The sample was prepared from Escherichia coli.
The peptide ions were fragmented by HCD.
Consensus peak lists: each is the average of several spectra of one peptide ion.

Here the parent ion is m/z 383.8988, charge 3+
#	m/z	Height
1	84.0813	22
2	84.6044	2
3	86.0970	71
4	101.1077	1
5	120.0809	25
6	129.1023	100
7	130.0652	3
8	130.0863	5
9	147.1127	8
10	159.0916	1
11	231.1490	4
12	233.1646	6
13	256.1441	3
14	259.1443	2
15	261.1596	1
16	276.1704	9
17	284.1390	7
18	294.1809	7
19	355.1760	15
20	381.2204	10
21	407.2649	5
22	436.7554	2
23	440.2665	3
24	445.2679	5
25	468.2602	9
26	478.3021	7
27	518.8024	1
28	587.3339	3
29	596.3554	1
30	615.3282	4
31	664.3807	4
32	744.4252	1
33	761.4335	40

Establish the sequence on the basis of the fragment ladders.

Precursor record: m/z 383.8988 | charge 3+ | neutral mass 1148.675 Da.

y ladder, starting at 19.018 for water plus a proton, read from the C-terminus:
y1 147.1127: +128.0949 = K
y2 294.1809: +147.0682 = F
y3 407.2649: +113.0840 = L/I
y4 478.3021: +71.0372 = A
y5 664.3807: +186.0786 = W
y6 761.4335: +97.0528 = P
Remaining mass between the last y ion and MH+: 388.25 = an unresolved gap

Partial sequence: [388.25 Da]PWALFK. I and L are not distinguished.

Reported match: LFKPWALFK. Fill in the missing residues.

- LFK: calculated 388.247, observed 388.25
Whole peptide: calculated 1148.675 Da, measured 1148.675.

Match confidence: 99%
Explained peaks:
  84.0813 K-NH3 immonium
  86.0970 L/I immonium
  101.1077 K immonium
  120.0809 F immonium
  129.1023 y1-H2O
  130.0863 y1-NH3
  147.1127 y1
  159.0916 W immonium
  233.1646 a2
  256.1441 internal-PW-CO
  261.1596 b2
  276.1704 y2-H2O
  284.1390 internal-PW
  294.1809 y2
  355.1760 internal-PWA
  381.2204 y6++
  407.2649 y3
  436.7554 y7-NH3++
  445.2679 y7++
  468.2602 internal-PWAL
  478.3021 y4
  518.8024 y8++
  615.3282 internal-PWALF
  664.3807 y5
  761.4335 y6